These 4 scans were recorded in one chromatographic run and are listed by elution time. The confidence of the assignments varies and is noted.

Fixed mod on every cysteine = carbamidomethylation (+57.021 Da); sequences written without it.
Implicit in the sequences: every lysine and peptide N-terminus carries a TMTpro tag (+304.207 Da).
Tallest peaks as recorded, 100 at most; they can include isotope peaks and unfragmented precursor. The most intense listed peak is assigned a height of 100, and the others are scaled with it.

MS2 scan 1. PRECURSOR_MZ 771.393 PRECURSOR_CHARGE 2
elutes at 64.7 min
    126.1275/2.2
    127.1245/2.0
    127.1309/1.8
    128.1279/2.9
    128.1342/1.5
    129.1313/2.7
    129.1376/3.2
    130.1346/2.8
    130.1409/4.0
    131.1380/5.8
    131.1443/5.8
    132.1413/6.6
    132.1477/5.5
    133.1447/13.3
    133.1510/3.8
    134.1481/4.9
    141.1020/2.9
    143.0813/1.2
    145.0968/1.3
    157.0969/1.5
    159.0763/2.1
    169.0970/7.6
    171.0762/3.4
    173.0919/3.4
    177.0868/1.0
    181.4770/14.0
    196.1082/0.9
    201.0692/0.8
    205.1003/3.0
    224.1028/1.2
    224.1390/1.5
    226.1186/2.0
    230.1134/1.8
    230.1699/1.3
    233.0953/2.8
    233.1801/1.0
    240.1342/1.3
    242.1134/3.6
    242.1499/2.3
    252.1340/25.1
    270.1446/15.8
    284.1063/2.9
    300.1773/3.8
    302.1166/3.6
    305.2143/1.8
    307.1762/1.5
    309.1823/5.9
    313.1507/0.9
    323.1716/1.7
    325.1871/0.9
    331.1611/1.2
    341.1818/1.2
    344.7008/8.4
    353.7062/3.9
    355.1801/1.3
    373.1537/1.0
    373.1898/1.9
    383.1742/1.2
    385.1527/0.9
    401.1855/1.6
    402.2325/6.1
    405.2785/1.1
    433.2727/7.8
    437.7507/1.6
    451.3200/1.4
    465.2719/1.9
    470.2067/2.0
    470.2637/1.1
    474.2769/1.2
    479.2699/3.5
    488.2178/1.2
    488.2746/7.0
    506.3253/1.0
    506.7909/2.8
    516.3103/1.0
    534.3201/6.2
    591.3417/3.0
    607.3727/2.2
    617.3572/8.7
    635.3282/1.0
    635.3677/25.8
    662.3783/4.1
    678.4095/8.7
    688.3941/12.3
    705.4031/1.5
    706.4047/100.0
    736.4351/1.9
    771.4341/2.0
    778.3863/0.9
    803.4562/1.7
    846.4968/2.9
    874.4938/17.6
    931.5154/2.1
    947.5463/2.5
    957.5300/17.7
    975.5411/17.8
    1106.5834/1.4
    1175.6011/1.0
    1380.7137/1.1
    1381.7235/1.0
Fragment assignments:
177.09 → y2 +AS
433.27 → b1 +Q
534.32 → b2 +T
635.37 → b3 +T
706.40 → b4 +A
803.46 → b5 +P
874.49 → b6 +A
975.54 → b7 +T
1106.58 → b8 +M
159.08 → y2-H2O
230.11 → y3-H2O
331.16 → y4-H2O
516.31 → b2-H2O
617.36 → b3-H2O
688.39 → b4-H2O
957.53 → b7-H2O
1175.60 → b9-H2O
405.28 → a1
506.33 → a2
607.37 → a3
678.41 → a4
846.50 → a6
947.55 → a7
141.10 → int(AP-CO)
143.08 → int(AA)
145.10 → int(TA-CO)
169.10 → int(AP)
173.09 → int(TA)
205.10 → int(TM-CO)
233.10 → int(TM)
240.13 → int(APA)
252.13 → int(TAP-H2O)
270.14 → int(TAP)
341.18 → int(TAPA)
401.19 → int(PATM)
488.22 → int(PATMS)
305.21 → intact tag
126.13 → tag reporter
127.12 → tag reporter
127.13 → tag reporter
128.13 → tag reporter
128.13 → tag reporter
129.13 → tag reporter
129.14 → tag reporter
130.13 → tag reporter
130.14 → tag reporter
131.14 → tag reporter
131.14 → tag reporter
132.14 → tag reporter
132.15 → tag reporter
133.14 → tag reporter
133.15 → tag reporter
134.15 → tag reporter
Leading candidate: QTTAPATMSTAAS - near certain
Backbone bonds with an ion: 9 of 12
Neutral mass: 1540.771 Da

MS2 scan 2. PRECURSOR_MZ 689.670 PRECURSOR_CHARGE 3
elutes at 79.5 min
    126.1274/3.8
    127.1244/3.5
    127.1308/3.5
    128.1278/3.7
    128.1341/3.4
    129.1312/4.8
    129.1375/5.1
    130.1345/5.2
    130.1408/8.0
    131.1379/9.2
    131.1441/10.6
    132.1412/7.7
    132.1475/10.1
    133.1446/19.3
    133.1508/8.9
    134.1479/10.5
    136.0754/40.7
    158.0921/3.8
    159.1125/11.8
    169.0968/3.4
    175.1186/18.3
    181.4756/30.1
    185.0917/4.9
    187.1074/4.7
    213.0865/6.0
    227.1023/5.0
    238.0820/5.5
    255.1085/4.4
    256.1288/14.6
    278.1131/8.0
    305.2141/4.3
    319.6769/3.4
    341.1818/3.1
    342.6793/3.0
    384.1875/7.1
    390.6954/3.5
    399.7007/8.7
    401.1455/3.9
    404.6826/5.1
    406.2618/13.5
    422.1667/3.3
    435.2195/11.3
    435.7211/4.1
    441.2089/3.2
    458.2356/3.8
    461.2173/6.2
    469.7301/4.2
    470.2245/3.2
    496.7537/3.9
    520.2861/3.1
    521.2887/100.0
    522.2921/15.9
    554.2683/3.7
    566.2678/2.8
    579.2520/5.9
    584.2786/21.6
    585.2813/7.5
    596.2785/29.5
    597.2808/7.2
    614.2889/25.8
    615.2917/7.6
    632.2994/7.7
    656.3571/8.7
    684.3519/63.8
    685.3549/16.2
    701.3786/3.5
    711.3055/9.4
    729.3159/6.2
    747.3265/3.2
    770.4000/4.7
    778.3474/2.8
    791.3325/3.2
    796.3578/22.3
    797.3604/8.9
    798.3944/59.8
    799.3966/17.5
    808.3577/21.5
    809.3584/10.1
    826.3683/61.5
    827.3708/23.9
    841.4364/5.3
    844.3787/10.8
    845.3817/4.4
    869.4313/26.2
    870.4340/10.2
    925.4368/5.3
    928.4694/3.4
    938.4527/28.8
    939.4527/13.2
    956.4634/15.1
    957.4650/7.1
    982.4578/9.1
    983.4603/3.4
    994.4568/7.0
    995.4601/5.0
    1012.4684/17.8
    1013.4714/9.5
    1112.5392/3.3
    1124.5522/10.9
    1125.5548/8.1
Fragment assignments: -
Leading candidate: none found
Neutral mass: 2065.988 Da

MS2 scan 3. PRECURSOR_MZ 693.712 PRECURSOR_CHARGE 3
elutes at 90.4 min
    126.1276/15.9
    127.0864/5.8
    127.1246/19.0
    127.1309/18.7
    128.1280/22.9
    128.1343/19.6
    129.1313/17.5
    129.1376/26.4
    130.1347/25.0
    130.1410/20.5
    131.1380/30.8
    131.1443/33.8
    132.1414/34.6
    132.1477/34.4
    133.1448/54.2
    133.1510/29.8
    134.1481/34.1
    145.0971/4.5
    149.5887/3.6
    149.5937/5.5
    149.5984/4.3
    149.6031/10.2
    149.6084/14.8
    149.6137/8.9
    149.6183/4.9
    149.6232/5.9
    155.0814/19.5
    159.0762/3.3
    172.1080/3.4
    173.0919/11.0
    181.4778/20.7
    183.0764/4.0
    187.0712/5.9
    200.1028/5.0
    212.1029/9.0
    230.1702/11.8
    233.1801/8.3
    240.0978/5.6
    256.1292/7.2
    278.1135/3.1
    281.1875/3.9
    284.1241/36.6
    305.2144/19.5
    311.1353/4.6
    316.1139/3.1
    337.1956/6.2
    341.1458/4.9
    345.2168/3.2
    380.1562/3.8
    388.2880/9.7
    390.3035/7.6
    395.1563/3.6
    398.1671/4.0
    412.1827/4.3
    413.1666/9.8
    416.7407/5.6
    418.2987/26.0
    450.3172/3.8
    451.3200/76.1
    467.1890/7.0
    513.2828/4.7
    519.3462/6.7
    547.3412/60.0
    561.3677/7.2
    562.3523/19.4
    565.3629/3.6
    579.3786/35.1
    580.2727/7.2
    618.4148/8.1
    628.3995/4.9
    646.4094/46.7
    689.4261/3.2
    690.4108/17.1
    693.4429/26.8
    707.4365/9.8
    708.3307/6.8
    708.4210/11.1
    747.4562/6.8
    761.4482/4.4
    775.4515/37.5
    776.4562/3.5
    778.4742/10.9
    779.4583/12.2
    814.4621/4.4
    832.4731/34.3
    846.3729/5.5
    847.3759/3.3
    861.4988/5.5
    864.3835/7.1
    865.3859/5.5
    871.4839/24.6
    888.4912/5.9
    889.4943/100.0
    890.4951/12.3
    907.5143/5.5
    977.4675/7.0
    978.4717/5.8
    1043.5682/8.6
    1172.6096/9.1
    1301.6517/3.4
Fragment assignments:
451.32 → y1 +K
579.38 → y2 +Q
707.44 → y3 +Q
778.47 → y4 +A
907.51 → y5 +Q[Deamidated]
418.30 → b1 +L
547.34 → b2 +E
646.41 → b3 +V
775.45 → b4 +E
832.47 → b5 +G
889.49 → b6 +G
1043.57 → b8 +PG
1172.61 → b9 +E
1301.65 → b10 +Q[Deamidated]
561.37 → y2-H2O
562.35 → y2-NH3
689.43 → y3-H2O
690.41 → y3-NH3
761.45 → y4-NH3
628.40 → b3-H2O
814.46 → b5-H2O
871.48 → b6-H2O
390.30 → a1
519.35 → a2
618.41 → a3
747.46 → a4
861.50 → a6
127.09 → int(GP-CO)
155.08 → int(GP)
159.08 → int(EG-CO)
172.11 → int(AQ-CO)
187.07 → int(EG)
200.10 → int(AQ)
212.10 → int(GGP)
284.12 → int(PGE)
316.11 → int(GEQ[Deamidated])
341.15 → int(EGGP)
413.17 → int(PGEQ[Deamidated])
305.21 → intact tag
126.13 → tag reporter
127.12 → tag reporter
127.13 → tag reporter
128.13 → tag reporter
128.13 → tag reporter
129.13 → tag reporter
129.14 → tag reporter
130.13 → tag reporter
130.14 → tag reporter
131.14 → tag reporter
131.14 → tag reporter
132.14 → tag reporter
132.15 → tag reporter
133.14 → tag reporter
133.15 → tag reporter
134.15 → tag reporter
776.46 → b4 M+1
890.50 → b6 M+1
Leading candidate: LEVEGGPGEQ[Deamidated]AQQK - very likely
Backbone bonds with an ion: 12 of 13
Neutral mass: 2078.114 Da

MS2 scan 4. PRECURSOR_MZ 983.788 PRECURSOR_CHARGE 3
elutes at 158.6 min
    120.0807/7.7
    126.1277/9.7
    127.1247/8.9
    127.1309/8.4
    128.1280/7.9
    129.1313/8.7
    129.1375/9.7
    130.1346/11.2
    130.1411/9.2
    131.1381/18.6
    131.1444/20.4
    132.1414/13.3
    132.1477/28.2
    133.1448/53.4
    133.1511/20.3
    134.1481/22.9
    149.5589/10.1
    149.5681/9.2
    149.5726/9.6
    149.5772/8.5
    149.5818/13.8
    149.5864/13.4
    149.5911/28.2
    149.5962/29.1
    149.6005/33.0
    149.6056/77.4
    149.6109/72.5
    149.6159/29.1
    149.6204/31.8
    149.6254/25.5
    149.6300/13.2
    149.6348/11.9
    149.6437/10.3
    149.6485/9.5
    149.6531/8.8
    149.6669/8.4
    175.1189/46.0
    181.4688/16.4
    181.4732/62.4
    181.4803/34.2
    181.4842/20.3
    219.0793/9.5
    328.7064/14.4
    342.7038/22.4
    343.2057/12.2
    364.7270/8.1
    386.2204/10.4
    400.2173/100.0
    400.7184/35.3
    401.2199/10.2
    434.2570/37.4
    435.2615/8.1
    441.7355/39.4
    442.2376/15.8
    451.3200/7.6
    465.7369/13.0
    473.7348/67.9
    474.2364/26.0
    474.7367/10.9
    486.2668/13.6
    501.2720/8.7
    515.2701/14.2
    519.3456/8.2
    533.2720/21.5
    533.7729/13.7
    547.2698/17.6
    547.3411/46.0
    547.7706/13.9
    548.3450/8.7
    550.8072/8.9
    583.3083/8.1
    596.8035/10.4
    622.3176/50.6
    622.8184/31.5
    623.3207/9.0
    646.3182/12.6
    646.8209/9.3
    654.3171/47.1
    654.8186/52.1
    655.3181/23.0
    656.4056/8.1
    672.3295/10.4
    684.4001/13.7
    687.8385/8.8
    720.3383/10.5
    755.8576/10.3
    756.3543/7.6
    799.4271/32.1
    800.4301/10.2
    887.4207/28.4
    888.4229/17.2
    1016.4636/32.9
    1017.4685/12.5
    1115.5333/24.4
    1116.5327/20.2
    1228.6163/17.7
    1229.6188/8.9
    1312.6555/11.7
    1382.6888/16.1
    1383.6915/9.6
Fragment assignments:
175.12 → y1 +R
434.26 → b1 +E
547.34 → b2 +L
684.40 → b3 +H
342.70 → b3^2+
799.43 → b4 +D
400.22 → b4^2+
465.74 → b5^2+ +M
486.27 → y4-CH4SO
672.33 → y6-CH4SO
887.42 → y8-CH4SO
1016.46 → y9-CH4SO
1115.53 → y10-CH4SO
1228.62 → y11-CH4SO
519.35 → a2
656.41 → a3
120.08 → Imm-F
126.13 → tag reporter
127.12 → tag reporter
127.13 → tag reporter
128.13 → tag reporter
129.13 → tag reporter
129.14 → tag reporter
130.13 → tag reporter
130.14 → tag reporter
131.14 → tag reporter
131.14 → tag reporter
132.14 → tag reporter
132.15 → tag reporter
133.14 → tag reporter
133.15 → tag reporter
134.15 → tag reporter
343.21 → b3^2+ M+1
400.72 → b4^2+ M+1
401.22 → b4^2+ M+2
435.26 → b1 M+1
548.35 → b2 M+1
800.43 → b4 M+1
888.42 → y8-CH4SO M+1
1017.47 → y9-CH4SO M+1
1116.53 → y10-CH4SO M+1
1229.62 → y11-CH4SO M+1
Leading candidate: ELHDMFMDMAMLVESQGEM[Oxidation]IDR selected as M+1 - likely
Neutral mass: 2948.342 Da (M+1 peak)

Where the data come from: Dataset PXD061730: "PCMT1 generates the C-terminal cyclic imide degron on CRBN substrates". Species in the dataset: Homo sapiens and Mus musculus. Conditions of this sample: run type: fraction series; material: hippocampus; tmt channels: wild type and Crbn knockout mice (4 each); fraction: 10. Enzyme: trypsin. Which instrument and fragmentation? Orbitrap Eclipse and HCD.